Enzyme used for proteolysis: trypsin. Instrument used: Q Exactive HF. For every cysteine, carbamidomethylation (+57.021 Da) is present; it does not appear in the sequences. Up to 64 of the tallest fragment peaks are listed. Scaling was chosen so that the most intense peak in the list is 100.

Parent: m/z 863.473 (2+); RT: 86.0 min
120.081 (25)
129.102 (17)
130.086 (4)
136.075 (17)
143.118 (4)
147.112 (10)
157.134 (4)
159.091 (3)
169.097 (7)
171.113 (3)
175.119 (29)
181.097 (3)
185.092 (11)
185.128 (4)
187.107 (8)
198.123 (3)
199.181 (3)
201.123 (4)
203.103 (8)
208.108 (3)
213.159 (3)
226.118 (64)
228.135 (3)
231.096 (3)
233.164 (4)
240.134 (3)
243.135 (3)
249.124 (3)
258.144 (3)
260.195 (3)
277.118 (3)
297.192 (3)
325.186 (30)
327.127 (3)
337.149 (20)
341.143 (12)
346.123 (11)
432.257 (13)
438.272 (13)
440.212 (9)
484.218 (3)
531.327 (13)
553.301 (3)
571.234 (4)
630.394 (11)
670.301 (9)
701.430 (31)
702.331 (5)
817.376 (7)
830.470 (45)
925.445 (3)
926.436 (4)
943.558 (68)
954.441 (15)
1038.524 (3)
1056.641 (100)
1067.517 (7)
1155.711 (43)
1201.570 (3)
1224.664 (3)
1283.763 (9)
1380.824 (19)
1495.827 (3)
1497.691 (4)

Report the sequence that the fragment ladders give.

For the precursor at m/z 863.473 in charge state 2+, the neutral mass is 1724.931 Da.

Starting from water plus a proton (19.018), the y series reads from the C-terminus:
y1 175.119: +156.101 = R
y? 432.257: +257.138 = maybe E + K, or R + T; order not shown
y? 531.327: +99.070 = V
y? 630.394: +99.067 = V
y? 701.430: +71.036 = A
y? 830.470: +129.040 = E
y? 943.558: +113.088 = L/I
y? 1056.641: +113.083 = L/I
y? 1155.711: +99.070 = V
y? 1283.763: +128.052 = Q
y? 1380.824: +97.061 = P
Gap from the last y ion to MH+: 345.11 = an open gap

b series, N-terminal residue first, counted from a proton (1.007):
b2 231.096: +230.089 = maybe E + T; order not shown
b3 346.123: +115.027 = D
b5 571.234: +225.111 = maybe P + Q; order not shown
b6 670.301: +99.067 = V

Putting the steps together: [230.089]DPQVLLEAVV[257.138]R. This is not a full sequence. I and L are not distinguished.

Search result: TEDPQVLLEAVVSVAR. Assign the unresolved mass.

TE accounts for the 230.089 gap (calc. 230.090).
SVA accounts for the 257.138 gap (calc. 257.138).
Peptide mass: 1724.931 Da (calculated).

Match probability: 99%
Peak identities: 175.119 y1+; 432.257 y4+; 531.327 y5+; 630.394 y6+; 701.430 y7+; 830.470 y8+; 943.558 y9+; 1056.641 y10+; 1155.711 y11+; 1283.763 y12+; 1380.824 y13+; 1495.827 y14+; 231.096 b2+; 346.123 b3+; 571.234 b5+; 670.301 b6+; 203.103 a2+; 143.118 internal AV-CO; 169.097 internal VS-H2O; 171.113 internal AV; 187.107 internal VS; 198.123 internal PQ-CO; 213.159 internal VL; 226.118 internal PQ; 228.135 internal QV; 240.134 internal SVA-H2O; 243.135 internal LE; 258.144 internal SVA; 325.186 internal PQV; 341.143 internal DPQ; 438.272 internal PQVL; 440.212 internal DPQV